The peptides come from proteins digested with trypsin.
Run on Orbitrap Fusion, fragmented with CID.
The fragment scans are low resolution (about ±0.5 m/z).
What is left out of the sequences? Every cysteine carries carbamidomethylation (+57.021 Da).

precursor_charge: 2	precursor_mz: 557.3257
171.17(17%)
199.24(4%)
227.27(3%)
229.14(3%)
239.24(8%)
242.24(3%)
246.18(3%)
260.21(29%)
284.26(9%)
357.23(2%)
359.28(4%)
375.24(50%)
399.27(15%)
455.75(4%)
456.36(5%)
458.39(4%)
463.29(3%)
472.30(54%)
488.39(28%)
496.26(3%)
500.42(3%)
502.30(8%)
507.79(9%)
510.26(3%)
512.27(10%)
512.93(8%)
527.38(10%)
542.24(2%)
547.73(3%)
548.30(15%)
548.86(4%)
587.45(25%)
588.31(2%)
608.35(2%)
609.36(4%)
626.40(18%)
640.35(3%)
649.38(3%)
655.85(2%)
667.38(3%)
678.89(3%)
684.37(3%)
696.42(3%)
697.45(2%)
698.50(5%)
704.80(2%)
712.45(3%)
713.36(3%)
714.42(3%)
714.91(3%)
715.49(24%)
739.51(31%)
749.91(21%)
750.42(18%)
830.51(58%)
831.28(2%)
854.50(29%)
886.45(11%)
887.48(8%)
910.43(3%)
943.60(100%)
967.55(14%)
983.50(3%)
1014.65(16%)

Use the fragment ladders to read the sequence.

Precursor m/z = 557.3257, charge = 2+, neutral mass = 1112.637 Da.

y series | from C-terminus | start H2O + H+ (19.018):
y2 260.21: +241.19 = a gap consistent with K/Q + L/I
y3 375.24: +115.03 = D
y4 488.39: +113.15 = L/I
y5 587.45: +99.06 = V
y6 715.49: +128.04 = K/Q
y7 830.51: +115.02 = D
y8 943.60: +113.09 = L/I
y9 1014.65: +71.05 = A
From the last y ion to the whole peptide (MH+): 98.99 = V

Take a proton (1.007) as the start and read the b series from the N-terminus:
b2 171.17: +170.16 = a gap consistent with A + V, or G + L/I
b3 284.26: +113.09 = L/I
b4 399.27: +115.01 = D
b5 527.38: +128.11 = K/Q
b6 626.40: +99.02 = V
b7 739.51: +113.11 = L/I
b8 854.50: +114.99 = D
b9 967.55: +113.05 = L/I
MH+ - H2O - last b ion: 128.08 = K/Q

The match is the peptide VALDQVIDLK. Its calculated mass is 1112.644 Da. The masses do not tell L from I or K from Q, so that choice is not read from the ladders.

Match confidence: near certain
Annotation:
mz,ion
943.60,y8
830.51,y7
472.30,y8^2+
375.24,y3
739.51,b7
260.21,y2
854.50,b8
488.39,y4
587.45,y5
715.49,y6
626.40,b6
171.17,b2
1014.65,y9
548.30,parent-H2O^2+
399.27,b4
967.55,b9
527.38,b5
284.26,b3
507.79,y9^2+
698.50,y6-NH3
609.36,b6-NH3
510.26,b5-NH3
242.24,y2-H2O
588.31,y5 M+1
357.23,y3-H2O
608.35,b6-H2O